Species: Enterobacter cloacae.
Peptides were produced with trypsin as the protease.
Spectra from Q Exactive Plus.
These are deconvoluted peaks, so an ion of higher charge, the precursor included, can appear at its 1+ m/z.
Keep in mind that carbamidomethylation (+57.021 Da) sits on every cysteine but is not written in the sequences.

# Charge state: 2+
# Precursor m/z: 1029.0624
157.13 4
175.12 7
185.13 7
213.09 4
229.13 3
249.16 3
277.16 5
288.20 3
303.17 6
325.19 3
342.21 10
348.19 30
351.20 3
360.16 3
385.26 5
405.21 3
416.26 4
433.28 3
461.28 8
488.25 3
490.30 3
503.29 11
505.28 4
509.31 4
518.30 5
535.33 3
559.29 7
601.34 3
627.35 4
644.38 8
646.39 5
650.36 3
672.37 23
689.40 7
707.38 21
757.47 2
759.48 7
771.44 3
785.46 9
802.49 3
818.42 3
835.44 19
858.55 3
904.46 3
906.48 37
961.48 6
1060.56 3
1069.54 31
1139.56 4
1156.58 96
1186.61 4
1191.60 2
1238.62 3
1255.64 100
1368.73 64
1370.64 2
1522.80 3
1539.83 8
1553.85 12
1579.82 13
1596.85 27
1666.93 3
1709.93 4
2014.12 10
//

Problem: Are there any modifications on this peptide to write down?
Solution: Yes. Modification(s): carbamylation on K6.

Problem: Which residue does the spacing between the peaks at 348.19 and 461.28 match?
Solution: Gap of 113.09 observed, consistent with residue mass 113.08 for leucine or isoleucine (L/I).

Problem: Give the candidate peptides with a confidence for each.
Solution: ALYLGK(carb)IVSYAQGFSQLR
How sure: probable

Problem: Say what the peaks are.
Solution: 157.13 [a2] | 175.12 [y1] | 185.13 [b2] | 229.13 [internal GK(carb)] | 249.16 [internal LY-CO] | 277.16 [internal LY] | 288.20 [y2] | 342.21 [internal LGK(carb)] | 348.19 [b3] | 416.26 [y3] | 433.28 [a4] | 461.28 [b4] | 490.30 [a5] | 503.29 [y4] | 505.28 [internal YLGK(carb)] | 518.30 [b5] | 650.36 [y5] | 672.37 [b6-NH3] | 689.40 [b6] | 707.38 [y6] | 785.46 [b7-NH3] | 802.49 [b7] | 818.42 [y7-NH3] | 835.44 [y7] | 906.48 [y8] | 1069.54 [y9] | 1139.56 [y10-NH3] | 1156.58 [y10] | 1238.62 [y11-NH3] | 1255.64 [y11] | 1368.73 [y12] | 1522.80 [y13-NH3] | 1539.83 [y13] | 1579.82 [y14-NH3] | 1596.85 [y14] | 1709.93 [y15]

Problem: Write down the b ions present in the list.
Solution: b2, b3, b4, b5, b6 and b7.

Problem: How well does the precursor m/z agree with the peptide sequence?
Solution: theoretical_mz=1029.0626; error=-0.2 ppm.

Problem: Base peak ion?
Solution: m/z 1255.64 corresponds to y11, i.e. the last 11 residues (VSYAQGFSQLR), charge 1+.